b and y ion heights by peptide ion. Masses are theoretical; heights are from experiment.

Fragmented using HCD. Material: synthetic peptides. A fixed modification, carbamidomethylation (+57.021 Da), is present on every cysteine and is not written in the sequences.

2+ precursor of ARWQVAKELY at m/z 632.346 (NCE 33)
182.081	25	y1
228.146	7	b2
295.165	20	y2
321.180	2	b5 2+
414.225	4	b3
420.746	4	b7 2+
424.208	1	y3
485.267	100	b8 2+
541.809	55	b9 2+
542.283	29	b4
552.303	8	y4
623.340	12	y5
641.352	42	b5
712.389	92	b6
840.484	59	b7
969.526	41	b8
1082.611	3	b9

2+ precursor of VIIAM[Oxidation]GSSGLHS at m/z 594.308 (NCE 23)
106.050	1	y1
213.160	67	b2
243.109	5	y2
326.244	28	b3
396.171	8	y8 2+
397.281	14	b4
413.214	5	y4
431.690	11	y9 2+
488.232	100	y10 2+
500.246	5	y5
541.787	9	b11 2+
544.316	9	b5
544.774	13	y11 2+
587.278	5	y6
601.338	2	b6
644.300	31	y7
688.370	2	b7
791.335	32	y8
862.372	63	y9
945.507	2	b10
975.456	66	y10
1088.541	2	y11

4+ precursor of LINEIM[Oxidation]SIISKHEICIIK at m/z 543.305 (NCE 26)
147.113	6	y1
227.175	24	b2
260.197	3	y2
341.218	5	b3
456.752	4	y7 2+
470.261	7	b4
520.800	1	y8 2+
529.958	6	y13 3+
533.312	2	y4
564.316	9	y9 2+
567.653	8	y14 3+
583.345	6	b5
610.667	7	y15 3+
620.858	42	y10 2+
637.674	5	b16 3+
646.396	3	y5
648.681	100	y16 3+
677.400	6	y11 2+
686.376	21	y17 3+
720.916	31	y12 2+
775.438	3	y6
794.433	22	y13 2+
817.412	3	b7
850.976	16	y14 2+
912.497	5	y7
915.497	5	y15 2+